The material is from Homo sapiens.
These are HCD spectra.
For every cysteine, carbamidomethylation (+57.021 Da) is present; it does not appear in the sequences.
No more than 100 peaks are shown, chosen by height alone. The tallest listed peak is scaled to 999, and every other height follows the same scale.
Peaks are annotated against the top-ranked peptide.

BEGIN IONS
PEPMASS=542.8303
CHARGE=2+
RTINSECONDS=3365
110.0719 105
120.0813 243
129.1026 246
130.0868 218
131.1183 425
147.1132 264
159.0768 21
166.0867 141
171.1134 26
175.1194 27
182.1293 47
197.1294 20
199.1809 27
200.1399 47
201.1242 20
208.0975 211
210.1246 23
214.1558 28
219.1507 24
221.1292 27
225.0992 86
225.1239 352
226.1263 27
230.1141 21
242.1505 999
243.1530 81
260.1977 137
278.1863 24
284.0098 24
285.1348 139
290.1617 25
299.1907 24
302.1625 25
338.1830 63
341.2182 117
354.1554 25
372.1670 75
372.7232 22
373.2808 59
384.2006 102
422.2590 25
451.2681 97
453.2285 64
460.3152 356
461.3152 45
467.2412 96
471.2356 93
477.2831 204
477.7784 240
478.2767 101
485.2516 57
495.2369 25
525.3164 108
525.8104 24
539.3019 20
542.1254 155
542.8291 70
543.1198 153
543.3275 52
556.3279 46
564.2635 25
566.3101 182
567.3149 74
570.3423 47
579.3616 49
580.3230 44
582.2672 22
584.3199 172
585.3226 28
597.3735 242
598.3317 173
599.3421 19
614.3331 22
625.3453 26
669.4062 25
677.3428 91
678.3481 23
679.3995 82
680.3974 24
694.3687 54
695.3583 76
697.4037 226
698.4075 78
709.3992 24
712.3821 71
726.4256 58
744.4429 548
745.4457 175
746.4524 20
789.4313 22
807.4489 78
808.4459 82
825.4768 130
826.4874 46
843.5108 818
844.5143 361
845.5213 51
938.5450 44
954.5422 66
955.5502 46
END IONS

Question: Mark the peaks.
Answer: 147.1132 -> y1+ | 260.1977 -> y2+ | 373.2808 -> y3+ | 460.3152 -> y4+ | 597.3735 -> y5+ | 299.1907 -> y5++ | 744.4429 -> y6+ | 372.7232 -> y6++ | 843.5108 -> y7+ | 422.2590 -> y7++ | 242.1505 -> b2+ | 341.2182 -> b3+ | 625.3453 -> b5+ | 712.3821 -> b6+ | 938.5450 -> b8+ | 129.1026 -> y1-H2O+ | 130.0868 -> y1-NH3+ | 579.3616 -> y5-H2O+ | 726.4256 -> y6-H2O+ | 954.5422 -> y8-NH3+ | 477.2831 -> y8-H2O++ | 477.7784 -> y8-NH3++ | 225.1239 -> b2-NH3+ | 694.3687 -> b6-H2O+ | 695.3583 -> b6-NH3+ | 807.4489 -> b7-H2O+ | 808.4459 -> b7-NH3+ | 214.1558 -> a2+ | 542.8291 -> parent++ | 201.1242 -> int(SL) | 225.0992 -> int(HS) | 285.1348 -> int(FH) | 338.1830 -> int(HSL) | 354.1554 -> int(FHS-H2O) | 372.1670 -> int(FHS) | 451.2681 -> int(HSLL) | 471.2356 -> int(VFHS) | 485.2516 -> int(FHSL) | 110.0719 -> immonium H | 120.0813 -> immonium F | 226.1263 -> b2-NH3+ iso1 | 243.1530 -> b2+ iso1 | 461.3152 -> y4+ iso1 | 478.2767 -> y8-NH3++ iso1 | 543.3275 -> parent++ iso1 | 745.4457 -> y6+ iso1 | 746.4524 -> y6+ iso2 | 844.5143 -> y7+ iso1 | 845.5213 -> y7+ iso2 | 955.5502 -> y8-NH3+ iso1

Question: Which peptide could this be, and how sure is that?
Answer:
- LQVFHSLLK (prob. 0.99)